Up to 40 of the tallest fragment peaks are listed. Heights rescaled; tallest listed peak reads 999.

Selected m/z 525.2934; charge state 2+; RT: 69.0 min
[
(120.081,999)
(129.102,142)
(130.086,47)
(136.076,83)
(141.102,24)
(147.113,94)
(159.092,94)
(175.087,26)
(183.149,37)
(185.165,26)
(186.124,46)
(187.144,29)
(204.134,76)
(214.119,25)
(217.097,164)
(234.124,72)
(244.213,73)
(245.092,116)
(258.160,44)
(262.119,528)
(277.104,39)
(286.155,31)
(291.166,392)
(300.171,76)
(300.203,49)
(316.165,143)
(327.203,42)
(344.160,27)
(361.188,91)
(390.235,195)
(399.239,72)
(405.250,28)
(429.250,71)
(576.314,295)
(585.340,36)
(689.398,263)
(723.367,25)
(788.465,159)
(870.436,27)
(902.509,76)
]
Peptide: FNVLWVSGK
Chance of being right: 0.99
Lower-ranked matches: none close
PTMs: none; Molecular formula: C51H76N12O12; Theoretical neutral mass: 1048.5706 Da; Backbone bonds with an ion: 8 of 8; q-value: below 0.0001; Protein match: Pep3/Vps18 beta-propeller domain-containing protein (EHI_040650, C4M5P4); Organism: Entamoeba histolytica
Ions assigned:
  120.08 immonium F
  129.10 y1-H2O
  130.09 y1-NH3
  147.11 y1
  159.09 immonium W
  186.12 y2-H2O
  204.13 y2
  214.12 int NV
  234.12 a2
  245.09 b2-NH3
  258.16 int WV-CO
  262.12 b2
  286.16 int WV
  291.17 y3
  300.17 int LW
  327.20 int NVL
  344.16 b3-NH3
  361.19 b3
  390.24 y4
  399.24 int VLW
  576.31 y5
  689.40 y6
  788.47 y7
  902.51 y8

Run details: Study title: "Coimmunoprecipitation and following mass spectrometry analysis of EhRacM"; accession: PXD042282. Sampled organism(s): Entamoeba histolytica HM-1:IMSS. Sample conditions: strain: HM-1:IMSS; material: trophozoites; genotype: HA-EhRacM overexpression; treatment: DSP crosslinking; medium: BIS medium; extract: anti-HA co-immunoprecipitation eluate. The digestion used trypsin. Measured on Orbitrap Fusion Lumos.